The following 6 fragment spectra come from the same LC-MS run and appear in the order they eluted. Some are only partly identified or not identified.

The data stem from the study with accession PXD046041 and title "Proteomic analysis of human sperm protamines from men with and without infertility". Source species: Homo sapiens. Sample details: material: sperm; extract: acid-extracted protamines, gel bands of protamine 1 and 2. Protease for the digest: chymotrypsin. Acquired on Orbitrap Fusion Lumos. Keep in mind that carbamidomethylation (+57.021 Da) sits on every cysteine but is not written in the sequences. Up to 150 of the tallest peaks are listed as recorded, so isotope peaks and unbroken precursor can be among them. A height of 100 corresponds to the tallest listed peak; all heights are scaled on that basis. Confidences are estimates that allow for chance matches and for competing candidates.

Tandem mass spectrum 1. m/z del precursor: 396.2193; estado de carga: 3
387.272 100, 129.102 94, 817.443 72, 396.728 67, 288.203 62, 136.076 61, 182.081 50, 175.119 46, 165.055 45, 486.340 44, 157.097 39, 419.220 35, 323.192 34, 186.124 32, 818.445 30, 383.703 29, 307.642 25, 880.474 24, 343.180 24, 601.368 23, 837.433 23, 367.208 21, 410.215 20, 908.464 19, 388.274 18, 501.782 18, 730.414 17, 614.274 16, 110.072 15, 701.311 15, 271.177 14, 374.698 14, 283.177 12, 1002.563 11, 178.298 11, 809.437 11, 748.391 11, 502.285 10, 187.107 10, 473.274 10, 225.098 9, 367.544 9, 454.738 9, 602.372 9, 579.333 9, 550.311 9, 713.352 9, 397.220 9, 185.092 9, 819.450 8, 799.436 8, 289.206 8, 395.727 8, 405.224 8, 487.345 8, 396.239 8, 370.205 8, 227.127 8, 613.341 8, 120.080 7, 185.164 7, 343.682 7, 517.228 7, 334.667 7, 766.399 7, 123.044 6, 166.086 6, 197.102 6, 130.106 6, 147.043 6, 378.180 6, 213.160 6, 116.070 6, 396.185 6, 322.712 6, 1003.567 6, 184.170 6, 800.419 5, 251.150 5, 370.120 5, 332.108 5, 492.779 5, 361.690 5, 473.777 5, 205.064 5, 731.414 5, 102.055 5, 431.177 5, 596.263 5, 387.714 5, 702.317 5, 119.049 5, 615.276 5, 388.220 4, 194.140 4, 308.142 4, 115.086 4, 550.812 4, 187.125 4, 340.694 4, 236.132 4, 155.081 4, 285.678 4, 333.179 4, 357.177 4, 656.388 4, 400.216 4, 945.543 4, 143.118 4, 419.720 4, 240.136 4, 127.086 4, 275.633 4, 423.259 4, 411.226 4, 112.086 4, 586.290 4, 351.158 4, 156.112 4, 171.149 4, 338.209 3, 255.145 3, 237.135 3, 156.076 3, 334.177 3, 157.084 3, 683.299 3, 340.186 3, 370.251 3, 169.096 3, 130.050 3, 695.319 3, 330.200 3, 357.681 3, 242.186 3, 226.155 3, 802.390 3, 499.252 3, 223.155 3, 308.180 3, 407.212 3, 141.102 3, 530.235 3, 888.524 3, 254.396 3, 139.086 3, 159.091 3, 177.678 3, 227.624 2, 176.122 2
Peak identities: 102.055 = immonium E | 112.086 = immonium R-NH3 | 157.097 = a2 | 175.119 = y1 | 176.122 = y1 13C | 185.092 = b2 | 194.140 = y3^2 | 271.177 = y2-NH3 | 283.177 = PGK internal | 288.203 = y2 | 289.206 = y2 13C | 332.108 = SED internal | 351.158 = b7^2 | 367.208 = y10^3 | 367.544 = y10^3 13C | 370.205 = b4 | 387.272 = y3 | 388.274 = y3 13C | 400.216 = y7-H2O^2 | 431.177 = SEDV internal | 473.274 = y8^2 | 473.777 = y8^2 13C | 486.340 = y4 | 487.345 = y4 13C | 492.779 = y9-H2O^2 | 499.252 = PGKSE internal | 501.782 = y9^2 | 502.285 = y9^2 13C | 550.311 = y10^2 | 550.812 = y10^2 13C | 586.290 = b6 | 601.368 = y5 | 602.372 = y5 13C | 614.274 = PGKSED internal | 615.276 = PGKSED internal 13C | 683.299 = b7-H2O | 701.311 = b7 | 702.317 = b7 13C | 730.414 = y6 | 731.414 = y6 13C | 799.436 = y7-H2O | 800.419 = y7-NH3 | 817.443 = y7 | 818.445 = y7 13C | 819.450 = y7 13C2 | 945.543 = y8 | 1002.563 = y9 | 1003.567 = y9 13C
Proposed peptides:
#1 SPGKSEDVVLR	0.99
Formula: C50H87N15O18; Monoisotopic mass: 1185.6354 Da; Cleavages seen: 10 of 10; Protein: Acrosin-binding protein (ACRBP, Q8NEB7)

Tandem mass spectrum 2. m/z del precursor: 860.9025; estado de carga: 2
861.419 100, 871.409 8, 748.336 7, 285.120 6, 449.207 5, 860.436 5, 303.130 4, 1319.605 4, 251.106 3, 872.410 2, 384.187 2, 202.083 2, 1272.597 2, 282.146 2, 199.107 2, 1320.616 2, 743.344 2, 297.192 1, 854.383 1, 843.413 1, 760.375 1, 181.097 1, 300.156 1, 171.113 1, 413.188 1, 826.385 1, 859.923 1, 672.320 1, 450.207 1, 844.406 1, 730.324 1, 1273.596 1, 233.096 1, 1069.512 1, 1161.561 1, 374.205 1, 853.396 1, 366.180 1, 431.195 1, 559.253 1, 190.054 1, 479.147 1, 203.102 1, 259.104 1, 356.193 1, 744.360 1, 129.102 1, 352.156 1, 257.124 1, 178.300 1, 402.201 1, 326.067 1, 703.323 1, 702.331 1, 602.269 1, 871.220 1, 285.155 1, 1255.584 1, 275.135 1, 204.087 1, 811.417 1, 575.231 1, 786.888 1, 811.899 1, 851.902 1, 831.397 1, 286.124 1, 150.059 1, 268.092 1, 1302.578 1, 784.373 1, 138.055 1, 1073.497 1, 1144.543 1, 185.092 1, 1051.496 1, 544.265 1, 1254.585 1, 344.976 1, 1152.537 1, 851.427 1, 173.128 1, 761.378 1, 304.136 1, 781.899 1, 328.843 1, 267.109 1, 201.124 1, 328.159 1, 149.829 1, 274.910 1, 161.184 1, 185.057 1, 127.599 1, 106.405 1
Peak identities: 150.059 = y1 | 171.113 = PT-CO internal | 173.128 = TV-CO internal | 181.097 = PT-H2O internal | 185.057 = b2-NH3 | 185.092 = TT-H2O internal | 199.107 = PT internal | 201.124 = TV internal | 202.083 = b2 | 203.102 = TT internal | 233.096 = y2-H2O | 251.106 = y2 | 275.135 = a3 | 282.146 = PTT-H2O internal | 285.120 = b3-H2O | 286.124 = b3-H2O 13C | 297.192 = PAK internal | 300.156 = PTT internal | 303.130 = b3 | 304.136 = b3 13C | 352.156 = y3 | 374.205 = a4 | 384.187 = b4-H2O | 402.201 = b4 | 431.195 = y4-H2O | 449.207 = y4 | 450.207 = y4 13C | 559.253 = y5-H2O | 760.375 = y14^2 | 851.902 = prec-H2O^2 | 1073.497 = b10 | 1144.543 = b11 | 1254.585 = b12-H2O | 1255.584 = b12-NH3 | 1272.597 = b12 | 1273.596 = b12 13C | 1302.578 = y12-NH3 | 1319.605 = y12 | 1320.616 = y12 13C
Proposed peptides:
#1 SNTVPAKSCQAQPTTM	0.99
Formula: C69H117N21O26S2; Monoisotopic mass: 1719.7920 Da; Cleavages seen: 9 of 15; Protein: Kappa-casein (CSN3, P02668)

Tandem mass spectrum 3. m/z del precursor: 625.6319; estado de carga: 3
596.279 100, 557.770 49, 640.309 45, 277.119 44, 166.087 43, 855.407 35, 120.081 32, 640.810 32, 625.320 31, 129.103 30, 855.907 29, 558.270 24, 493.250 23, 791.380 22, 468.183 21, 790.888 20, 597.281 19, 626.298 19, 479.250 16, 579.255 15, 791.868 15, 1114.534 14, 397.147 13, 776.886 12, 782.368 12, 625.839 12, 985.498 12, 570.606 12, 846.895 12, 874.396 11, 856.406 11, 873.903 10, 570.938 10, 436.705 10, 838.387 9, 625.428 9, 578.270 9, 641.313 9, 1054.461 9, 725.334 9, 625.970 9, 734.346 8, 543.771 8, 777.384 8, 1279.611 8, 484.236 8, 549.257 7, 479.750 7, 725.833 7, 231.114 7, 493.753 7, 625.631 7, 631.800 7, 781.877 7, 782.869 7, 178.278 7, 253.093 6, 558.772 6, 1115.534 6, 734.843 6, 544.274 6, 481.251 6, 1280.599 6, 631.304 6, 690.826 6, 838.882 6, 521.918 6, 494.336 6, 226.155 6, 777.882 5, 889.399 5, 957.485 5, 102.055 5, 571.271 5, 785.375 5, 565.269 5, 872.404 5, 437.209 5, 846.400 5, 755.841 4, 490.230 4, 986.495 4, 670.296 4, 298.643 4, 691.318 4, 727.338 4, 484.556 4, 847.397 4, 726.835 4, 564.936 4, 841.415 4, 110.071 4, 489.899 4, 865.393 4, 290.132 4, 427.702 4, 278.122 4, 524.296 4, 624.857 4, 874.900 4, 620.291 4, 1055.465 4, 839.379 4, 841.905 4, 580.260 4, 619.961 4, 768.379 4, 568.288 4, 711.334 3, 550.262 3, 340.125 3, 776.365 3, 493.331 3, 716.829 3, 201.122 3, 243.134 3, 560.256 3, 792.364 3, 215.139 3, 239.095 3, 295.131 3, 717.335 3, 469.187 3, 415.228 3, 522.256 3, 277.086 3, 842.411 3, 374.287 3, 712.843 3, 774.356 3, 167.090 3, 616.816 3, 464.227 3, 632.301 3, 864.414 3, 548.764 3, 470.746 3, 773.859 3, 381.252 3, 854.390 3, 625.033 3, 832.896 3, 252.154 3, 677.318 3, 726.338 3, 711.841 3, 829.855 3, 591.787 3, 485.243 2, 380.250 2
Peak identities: 102.055 = immonium E | 110.071 = immonium H | 120.081 = b3-H2O^2 | 166.087 = y1 | 167.090 = y1 13C | 201.122 = SL internal | 215.139 = LE-CO internal | 226.155 = PK internal | 243.134 = LE internal | 253.093 = HD internal | 277.119 = y2-H2O | 278.122 = y2-H2O 13C | 290.132 = b6-NH3^2 | 295.131 = y2 | 298.643 = b6^2 | 340.125 = SHD internal | 397.147 = GSHD internal | 464.227 = b5-NH3 | 481.251 = b5 | 568.288 = a6 | 578.270 = b6-H2O | 579.255 = b6-NH3 | 580.260 = b6-NH3 13C | 591.787 = y9^2 | 596.279 = b6 | 597.281 = b6 13C | 619.961 = prec-NH3^3 | 620.291 = prec-NH3^3 13C | 625.631 = prec^3 | 625.970 = prec^3 13C | 631.304 = y10-H2O^2 | 631.800 = y10-NH3^2 | 632.301 = y10-NH3^2 13C | 640.309 = y10^2 | 640.810 = y10^2 13C | 641.313 = y10^2 13C2 | 690.826 = b12^2 | 725.334 = b13-H2O^2 | 725.833 = b13-H2O^2 13C | 726.338 = b13-H2O^2 13C2 | 726.835 = b13-H2O^2 13C3 | 734.346 = b13^2 | 734.843 = b13^2 13C | 781.877 = b14-H2O^2 | 782.368 = b14-NH3^2 | 782.869 = b14-NH3^2 13C | 785.375 = PKCRN(deam)Q internal | 790.888 = b14^2 | 829.855 = y14-NH3^2 | 838.387 = y14^2 | 838.882 = y14^2 13C | 839.379 = y14^2 13C2 | 846.400 = b15-H2O^2 | 846.895 = b15-NH3^2 | 847.397 = b15-NH3^2 13C | 855.407 = b15^2 | 855.907 = b15^2 13C | 856.406 = b15^2 13C2 | 865.393 = y15-NH3^2 | 873.903 = y15^2 | 1054.461 = y8 | 1055.465 = y8 13C | 1279.611 = y10
Proposed peptides:
#1 KAGSHDPKCRN(deam)QSLEF	0.60
#2 KAGSHDPKCRNQ(deam)SLEF	0.40
Protein: A-kinase anchor protein 4 (AKAP4, Q5JQC9)

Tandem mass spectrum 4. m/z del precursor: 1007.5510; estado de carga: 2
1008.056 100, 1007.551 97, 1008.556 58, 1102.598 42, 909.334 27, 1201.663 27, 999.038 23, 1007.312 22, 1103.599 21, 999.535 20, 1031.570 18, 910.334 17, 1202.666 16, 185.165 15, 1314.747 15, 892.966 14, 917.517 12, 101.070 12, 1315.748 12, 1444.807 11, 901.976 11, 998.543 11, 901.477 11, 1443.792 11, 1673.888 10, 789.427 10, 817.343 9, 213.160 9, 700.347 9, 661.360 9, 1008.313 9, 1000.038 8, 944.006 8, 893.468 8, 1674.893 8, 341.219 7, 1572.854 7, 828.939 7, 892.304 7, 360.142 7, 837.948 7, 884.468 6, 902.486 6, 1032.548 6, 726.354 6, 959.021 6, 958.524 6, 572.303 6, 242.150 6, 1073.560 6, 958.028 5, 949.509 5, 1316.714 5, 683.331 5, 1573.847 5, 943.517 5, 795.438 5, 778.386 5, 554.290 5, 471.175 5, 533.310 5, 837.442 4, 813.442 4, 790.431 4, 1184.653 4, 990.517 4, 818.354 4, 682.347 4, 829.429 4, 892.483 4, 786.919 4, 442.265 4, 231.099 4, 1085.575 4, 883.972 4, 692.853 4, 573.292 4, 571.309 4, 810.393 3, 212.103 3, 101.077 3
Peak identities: 101.070 = immonium Q | 185.165 = a2 | 213.160 = b2 | 231.099 = TE internal | 242.150 = LQ internal | 341.219 = b3 | 360.142 = TEE internal | 442.265 = b4 | 533.310 = y4 | 554.290 = b5-NH3 | 571.309 = b5 | 661.360 = y5 | 682.347 = b6-H2O | 683.331 = b6-NH3 | 700.347 = b6 | 786.919 = y13^2 | 789.427 = y6 | 790.431 = y6 13C | 795.438 = b7-H2O | 813.442 = b7 | 828.939 = y14-NH3^2 | 837.442 = y14^2 | 837.948 = y14^2 13C | 883.972 = b15^2 | 884.468 = b15^2 13C | 892.483 = y15-H2O^2 | 892.966 = y15-NH3^2 | 893.468 = y15-NH3^2 13C | 901.477 = y15^2 | 901.976 = y15^2 13C | 917.517 = y7 | 949.509 = y16-NH3^2 | 958.028 = y16^2 | 958.524 = y16^2 13C | 959.021 = y16^2 13C2 | 998.543 = prec-H2O^2 | 999.038 = prec-NH3^2 | 999.535 = prec-NH3^2 13C | 1000.038 = prec-NH3^2 13C2 | 1007.551 = prec^2 | 1008.056 = prec^2 13C | 1008.556 = prec^2 13C2 | 1031.570 = y8 | 1085.575 = y9-NH3 | 1102.598 = y9 | 1103.599 = y9 13C | 1184.653 = y10-NH3 | 1201.663 = y10 | 1202.666 = y10 13C | 1314.747 = y11 | 1315.748 = y11 13C | 1443.792 = y12 | 1444.807 = y12 13C | 1572.854 = y13 | 1573.847 = y13 13C | 1673.888 = y14 | 1674.893 = y14 13C
Proposed peptides:
#1 VLQTEELVANKQQRETK	0.99
Formula: C85H148N26O30; Monoisotopic mass: 2013.0855 Da; Cleavages seen: 14 of 16; Protein: Semenogelin-1 (SEMG1, P04279)

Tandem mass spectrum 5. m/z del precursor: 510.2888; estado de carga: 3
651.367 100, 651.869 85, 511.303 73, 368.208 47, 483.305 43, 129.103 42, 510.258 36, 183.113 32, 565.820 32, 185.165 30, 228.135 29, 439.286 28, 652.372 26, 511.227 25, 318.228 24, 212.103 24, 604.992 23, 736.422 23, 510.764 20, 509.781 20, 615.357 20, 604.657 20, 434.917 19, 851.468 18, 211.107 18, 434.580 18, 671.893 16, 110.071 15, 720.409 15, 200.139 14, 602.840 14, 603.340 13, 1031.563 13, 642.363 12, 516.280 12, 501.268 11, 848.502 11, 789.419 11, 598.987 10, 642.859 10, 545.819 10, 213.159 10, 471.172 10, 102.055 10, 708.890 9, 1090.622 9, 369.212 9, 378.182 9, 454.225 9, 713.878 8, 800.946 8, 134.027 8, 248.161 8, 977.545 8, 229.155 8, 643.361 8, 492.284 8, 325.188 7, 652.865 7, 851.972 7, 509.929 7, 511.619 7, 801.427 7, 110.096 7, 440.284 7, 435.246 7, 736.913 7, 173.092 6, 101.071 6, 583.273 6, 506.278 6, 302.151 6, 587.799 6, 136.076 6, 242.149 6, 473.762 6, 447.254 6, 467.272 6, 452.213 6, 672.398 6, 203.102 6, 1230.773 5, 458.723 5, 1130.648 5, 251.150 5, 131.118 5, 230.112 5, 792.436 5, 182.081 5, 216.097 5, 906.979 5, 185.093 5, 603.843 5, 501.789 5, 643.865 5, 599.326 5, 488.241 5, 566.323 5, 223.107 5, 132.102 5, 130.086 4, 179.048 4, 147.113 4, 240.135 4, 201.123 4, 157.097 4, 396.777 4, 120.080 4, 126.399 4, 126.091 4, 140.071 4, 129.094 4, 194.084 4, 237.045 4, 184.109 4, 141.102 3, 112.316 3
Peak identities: 102.055 = immonium E | 129.103 = y1-H2O | 130.086 = y1-NH3 | 147.113 = y1 | 200.139 = a2 | 201.123 = y2-NH3 | 211.107 = b2-NH3 | 228.135 = b2 | 325.188 = b3 | 378.182 = y3 | 434.580 = y11^3 | 434.917 = y11^3 13C | 506.278 = y4 | 545.819 = y9^2 | 602.840 = y10^2 | 603.340 = y10^2 13C | 603.843 = y10^2 13C2 | 642.363 = y11-H2O^2 | 642.859 = y11-H2O^2 13C | 643.361 = y11-H2O^2 13C2 | 643.865 = y11-H2O^2 13C3 | 651.367 = y11^2 | 651.869 = y11^2 13C | 652.372 = y11^2 13C2 | 720.409 = y6 | 848.502 = y7 | 977.545 = y8 | 1090.622 = y9
Proposed peptides:
#1 LNPNLEKTIKCAK	0.99
Formula: C66H117N19O20S; Monoisotopic mass: 1527.8443 Da; Cleavages seen: 9 of 12; Protein: Lysozyme-like protein 4 (LYZL4, Q96KX0)

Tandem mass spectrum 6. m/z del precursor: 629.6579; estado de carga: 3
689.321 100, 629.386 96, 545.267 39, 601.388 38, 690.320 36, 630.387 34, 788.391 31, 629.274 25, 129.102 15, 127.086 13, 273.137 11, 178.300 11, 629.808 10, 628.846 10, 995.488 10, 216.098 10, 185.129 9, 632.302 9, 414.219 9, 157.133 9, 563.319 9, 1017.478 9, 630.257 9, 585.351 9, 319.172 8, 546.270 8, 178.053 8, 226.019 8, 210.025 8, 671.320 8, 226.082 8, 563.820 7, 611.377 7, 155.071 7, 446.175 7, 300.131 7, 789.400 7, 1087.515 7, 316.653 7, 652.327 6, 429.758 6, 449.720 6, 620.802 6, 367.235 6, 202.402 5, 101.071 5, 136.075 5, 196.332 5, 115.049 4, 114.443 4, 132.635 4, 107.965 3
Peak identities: 101.071 = immonium Q | 157.133 = a2 | 185.129 = b2 | 216.098 = y4-NH3^2 | 273.137 = y5^2 | 300.131 = GNQ internal | 316.653 = y6^2 | 319.172 = y3 | 449.720 = y9-H2O^2 | 545.267 = y5 | 546.270 = y5 13C | 632.302 = y6 | 689.321 = y7 | 690.320 = y7 13C | 788.391 = y8 | 789.400 = y8 13C | 1087.515 = y11
Proposed peptides:
#1 LASQSLSIGNQVGSPESGR	0.90
Formula: C77H131N25O30; Monoisotopic mass: 1885.9494 Da; Cleavages seen: 7 of 18; Protein: Acrosin-binding protein (ACRBP, Q8NEB7)